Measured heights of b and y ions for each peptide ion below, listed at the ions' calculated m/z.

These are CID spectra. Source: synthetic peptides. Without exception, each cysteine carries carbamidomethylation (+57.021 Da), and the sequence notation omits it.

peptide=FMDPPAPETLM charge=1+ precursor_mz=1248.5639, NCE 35
491.196 5 b4
493.233 10 y4
590.285 165 y5
659.286 123 b6
756.339 13 b7
758.375 51 y7
855.428 999 y8
885.381 69 b8
970.455 136 y9
986.429 239 b9
1099.513 575 b10
1101.495 25 y10

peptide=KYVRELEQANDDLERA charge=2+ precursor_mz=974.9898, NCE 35
292.166 4 b2
375.199 25 y3
391.234 11 b3
452.212 7 y8^2
488.283 919 y4
516.241 10 y9^2
547.335 95 b4
559.304 8 b9^2
603.310 999 y5
616.325 26 b10^2
637.305 6 y11^2
673.839 13 b11^2
676.378 71 b5
718.337 50 y6
731.352 49 b12^2
779.876 78 y13^2
787.894 31 b13^2
789.462 69 b6
829.411 113 y14^2
832.380 86 y7
852.415 29 b14^2
903.417 162 y8
910.942 98 y15^2
918.504 686 b7
930.466 840 b15^2
1031.475 339 y9
1046.563 74 b8
1117.600 62 b9
1160.518 75 y10
1231.643 75 b10
1273.602 113 y11
1346.670 967 b11
1402.645 125 y12
1461.697 831 b12
1558.746 8 y13
1574.781 42 b13
1657.814 5 y14
1703.823 136 b14
1820.877 2 y15

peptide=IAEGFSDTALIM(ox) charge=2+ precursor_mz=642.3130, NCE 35
185.128 8 b2
279.137 265 y2
314.171 18 b3
371.193 13 b4
392.221 141 y3
463.258 130 y4
518.261 175 b5
564.306 102 y5
605.293 55 b6
679.333 50 y6
720.320 99 b7
766.365 272 y7
821.368 109 b8
892.405 187 b9
913.434 25 y8
970.455 49 y9
1005.489 502 b10
1099.498 15 y10
1118.573 999 b11
1170.535 1 y11

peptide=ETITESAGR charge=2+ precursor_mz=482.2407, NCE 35
175.119 16 y1
231.098 69 b2
232.140 215 y2
260.130 1 y5^2
303.178 199 y3
310.654 46 y6^2
344.182 29 b3
367.196 115 y7^2
390.210 999 y4
417.719 7 y8^2
445.229 29 b4
519.252 445 y5
574.272 25 b5
620.300 581 y6
661.304 10 b6
732.341 6 b7
733.384 145 y7
789.362 4 b8
834.432 2 y8

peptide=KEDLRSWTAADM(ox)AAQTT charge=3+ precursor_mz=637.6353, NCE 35
187.090 1 b3^2
221.113 45 y2
258.145 4 b2
321.682 3 b5^2
349.172 23 y3
365.198 2 b6^2
373.172 23 b3
420.209 6 y4
458.238 12 b7^2
486.256 3 b4
491.246 10 y5
508.762 19 b8^2
544.280 17 b9^2
579.799 33 b10^2
637.312 1 b11^2
638.281 2 y6
642.357 2 b5
710.830 35 b12^2
713.325 4 y13^2
729.389 5 b6
746.348 170 b13^2
753.308 19 y7
781.867 532 b14^2
824.345 13 y8
827.380 6 y15^2
845.896 999 b15^2
891.902 14 y16^2
896.420 450 b16^2
915.468 5 b7
996.430 4 y10
1016.516 5 b8
1087.553 3 b9
1158.590 1 b10
1182.510 1 y11
1269.542 1 y12
1273.617 1 b11
1562.727 1 b14

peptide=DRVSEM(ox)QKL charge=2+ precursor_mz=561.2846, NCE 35
260.197 109 y2
268.149 1 y4^2
272.135 101 b2
294.143 4 b5^2
367.661 23 b6^2
371.204 132 b3
376.186 26 y6^2
388.255 39 y3
425.721 4 y7^2
431.690 12 b7^2
458.236 131 b4
495.737 144 b8^2
503.771 999 y8^2
535.291 139 y4
587.278 395 b5
664.333 10 y5
734.314 434 b6
751.365 42 y6
850.434 68 y7
862.372 833 b7
990.467 59 b8

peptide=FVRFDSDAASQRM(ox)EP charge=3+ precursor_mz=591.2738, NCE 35
245.113 5 y2
247.144 1 b2
333.174 1 b5^2
338.658 4 y5^2
376.690 2 b6^2
382.174 58 y6^2
392.149 8 y3
403.245 3 b3
417.692 29 y7^2
434.203 10 b7^2
453.211 8 y8^2
469.722 60 b8^2
505.241 85 b9^2
548.250 93 y4
548.757 93 b10^2
550.314 5 b4
554.240 6 y10^2
612.786 32 b11^2
665.341 10 b5
676.308 47 y5
685.288 2 y12^2
690.836 46 b12^2
752.373 6 b6
763.339 110 y13^2
763.340 110 y6
764.354 147 b13^2
828.875 999 b14^2
834.377 19 y7
867.400 23 b7
905.415 2 y8
938.437 42 b8
1009.474 42 b9
1096.506 3 b10
1107.474 1 y10

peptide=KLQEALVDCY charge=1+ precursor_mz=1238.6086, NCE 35
370.245 13 b3
457.139 8 y3
499.287 49 b4
556.207 11 y4
570.325 93 b5
669.291 43 y5
683.409 265 b6
740.328 20 y6
782.477 838 b7
869.371 41 y7
897.504 999 b8
997.430 50 y8
1057.535 418 b9
1110.514 34 y9

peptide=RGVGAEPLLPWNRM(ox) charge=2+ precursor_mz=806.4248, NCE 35
313.198 27 b3
322.154 7 y2
334.180 6 b7^2
370.220 34 b4
390.722 4 b8^2
436.197 21 y3
441.257 71 b5
447.264 13 b9^2
473.252 7 y7^2
570.299 999 b6
586.300 14 y9^2
622.277 52 y4
650.329 18 y11^2
667.352 16 b7
699.864 22 y12^2
719.329 156 y5
723.902 559 b13^2
728.374 7 y13^2
780.436 141 b8
832.413 30 y6
893.520 979 b9
945.497 11 y7
990.573 25 b10
1042.550 698 y8
1171.593 14 y9
1176.652 84 b11
1242.630 13 y10
1290.695 63 b12
1299.651 22 y11
1398.720 16 y12
1446.796 21 b13
1455.741 67 y13

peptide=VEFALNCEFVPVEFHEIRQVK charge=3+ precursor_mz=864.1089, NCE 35
322.216 5 y5^2
374.240 3 y3
376.187 69 b3
386.737 4 y6^2
447.224 65 b4
455.267 5 y7^2
528.801 8 y8^2
530.341 9 y4
560.308 66 b5
593.322 7 y9^2
642.857 16 y10^2
674.351 39 b6
691.383 249 y11^2
740.917 135 y12^2
772.468 6 y6
814.451 194 y13^2
834.381 35 b7
878.973 181 y14^2
909.526 12 y7
958.988 461 y15^2
963.424 24 b8
974.451 9 b16^2
1016.009 999 y16^2
1030.993 7 b17^2
1056.595 11 y8
1109.043 124 b18^2
1110.492 20 b9
1173.073 39 b19^2
1185.637 4 y9
1209.561 37 b10
1306.614 2 b11
1381.759 6 y11
1405.682 1 b12
1480.827 1 y12

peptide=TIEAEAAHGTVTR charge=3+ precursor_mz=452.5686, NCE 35
175.119 1 y1
188.121 19 y3^2
215.139 105 b2
267.156 1 y5^2
276.167 1 y2
335.685 5 y6^2
344.182 13 b3
371.204 5 y7^2
375.235 3 y3
406.722 15 y8^2
412.201 2 b8^2
415.219 4 b4
440.712 6 b9^2
476.283 1 y4
491.235 1 b10^2
506.762 1 y10^2
533.304 5 y5
540.770 1 b11^2
544.261 1 b5
571.283 999 y11^2
591.293 1 b12^2
615.298 1 b6
627.826 11 y12^2
670.363 3 y6
686.336 1 b7
741.400 1 y7
812.437 1 y8
823.394 1 b8
880.416 1 b9
941.480 1 y9
1012.517 1 y10
1080.532 1 b11

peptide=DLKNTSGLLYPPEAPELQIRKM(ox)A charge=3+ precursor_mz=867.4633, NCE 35
261.147 1 y4^2
330.172 1 b6^2
357.213 14 b3
365.185 9 y3
415.224 6 b8^2
438.260 17 y7^2
471.256 61 b4
521.286 26 y4
551.308 96 y9^2
553.298 29 b10^2
572.304 28 b5
586.826 67 y10^2
634.370 26 y5
650.351 14 b12^2
651.348 16 y11^2
659.336 25 b6
699.874 80 y12^2
714.872 54 b13^2
716.357 190 b7
748.401 999 y13^2
762.429 47 y6
829.441 651 b8
829.932 651 y14^2
875.513 34 y7
886.474 127 y15^2
919.980 6 b17^2
942.525 135 b9
943.016 135 y16^2
971.527 172 y17^2
984.010 29 b18^2
1004.556 24 y8
1015.043 200 y18^2
1040.552 10 b19^2
1065.567 186 y19^2
1101.609 196 y9
1105.589 275 b10
1118.602 12 b20^2
1122.588 325 y20^2
1172.646 52 y10
1182.650 38 b21^2
1186.636 19 y21^2
1202.642 12 b11
1299.694 2 b12
1301.688 14 y11
1398.741 68 y12
1428.737 25 b13
1495.794 113 y13
1499.774 26 b14
1596.827 1 b15
1658.857 7 y14
1725.869 3 b16
1838.953 1 b17

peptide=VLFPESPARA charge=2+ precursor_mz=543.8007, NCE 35
213.160 205 b2
246.156 4 y2
251.143 3 y5^2
317.193 2 y3
360.228 330 b3
364.190 246 y7^2
414.246 36 y4
437.725 999 y8^2
457.281 12 b4
494.267 23 y9^2
499.277 147 b9^2
501.278 63 y5
586.324 21 b5
630.321 23 y6
673.356 20 b6
727.373 935 y7
770.408 7 b7
841.445 1 b8
874.442 225 y8
987.526 6 y9
997.547 1 b9

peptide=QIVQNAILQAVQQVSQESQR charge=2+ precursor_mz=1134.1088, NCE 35
341.218 9 b3
390.210 145 y3
469.277 17 b4
519.252 248 y4
583.320 13 b5
630.321 21 y11^2
647.311 143 y5
654.357 41 b6
694.350 4 y12^2
734.343 999 y6
750.892 216 y13^2
767.441 118 b7
807.434 13 y14^2
833.411 319 y7
880.525 102 b8
961.470 417 y8
964.003 87 y17^2
1008.584 109 b9
1013.537 52 y18^2
1070.079 81 y19^2
1079.621 190 b10
1089.528 705 y9
1178.689 225 b11
1188.597 383 y10
1259.634 544 y11
1306.748 134 b12
1387.692 466 y12
1434.806 120 b13
1500.776 638 y13
1533.875 444 b14
1613.861 162 y14
1620.907 91 b15
1684.898 80 y15
1748.965 125 b16
1798.941 66 y16
1878.008 131 b17
1926.999 26 y17
1965.040 28 b18